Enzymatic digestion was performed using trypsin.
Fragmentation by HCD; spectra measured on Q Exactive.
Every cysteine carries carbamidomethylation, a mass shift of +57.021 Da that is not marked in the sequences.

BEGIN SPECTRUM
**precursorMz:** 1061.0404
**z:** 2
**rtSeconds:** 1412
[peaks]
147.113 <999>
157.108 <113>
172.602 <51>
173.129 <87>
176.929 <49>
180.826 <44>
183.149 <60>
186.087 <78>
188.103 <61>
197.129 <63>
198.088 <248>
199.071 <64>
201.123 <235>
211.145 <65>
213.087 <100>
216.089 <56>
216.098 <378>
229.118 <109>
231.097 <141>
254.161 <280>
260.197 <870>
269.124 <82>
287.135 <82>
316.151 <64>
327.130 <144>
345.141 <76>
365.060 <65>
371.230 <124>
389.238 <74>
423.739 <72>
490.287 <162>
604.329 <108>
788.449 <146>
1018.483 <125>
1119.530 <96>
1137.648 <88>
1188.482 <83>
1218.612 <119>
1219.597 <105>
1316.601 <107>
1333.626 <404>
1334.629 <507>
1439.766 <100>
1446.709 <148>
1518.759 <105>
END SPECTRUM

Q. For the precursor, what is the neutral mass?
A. By the relation M = (m/z − 1.00728) × 2, M is 2120.066 Da.

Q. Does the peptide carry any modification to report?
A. The answer is no.

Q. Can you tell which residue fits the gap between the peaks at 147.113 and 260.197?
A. A residue mass of 113.084, that of leucine or isoleucine (L/I), matches the observed gap of 113.084.

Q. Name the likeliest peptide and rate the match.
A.
1. RPLEDETYTIDLANTEIK: almost certain, 99%

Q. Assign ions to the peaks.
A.
y_1: 147.113
y_2: 260.197
b_11 M+1: 1334.629
b_11: 1333.626
int NT: 216.098
b_2: 254.161
int NT-H2O: 198.088
int ID-CO: 201.123
y_4: 490.287
b_12: 1446.709
y_7: 788.449
int NTE-H2O: 327.130
int ET: 231.097
y_3-H2O: 371.230
int ID: 229.118
y_5: 604.329
b_11-NH3: 1316.601
int ET-H2O: 213.087
int ANT-H2O: 269.124
int ANT: 287.135
int AN: 186.087
int NTE: 345.141
y_3: 389.238
int PL: 211.145
int NT-CO: 188.103
int PL-CO: 183.149